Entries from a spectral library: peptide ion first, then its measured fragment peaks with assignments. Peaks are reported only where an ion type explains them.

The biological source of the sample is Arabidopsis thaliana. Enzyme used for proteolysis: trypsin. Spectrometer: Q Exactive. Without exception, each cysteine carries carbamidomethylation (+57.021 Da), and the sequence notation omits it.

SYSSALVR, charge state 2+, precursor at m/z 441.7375
72.082=101[imm(V)] 86.097=120[imm(L/I)] 136.076=414[imm(Y)] 175.119=188[y1] 223.107=999[a2]
228.099=30[internal SSA-H2O] 246.109=50[internal SSA] 251.102=73[b2] 257.160=45[y2-NH3] 359.193=18[internal SSAL]
387.270=18[y3] 458.312=49[y4] 545.339=96[y5] 632.372=493[y6]
Confidence: very strong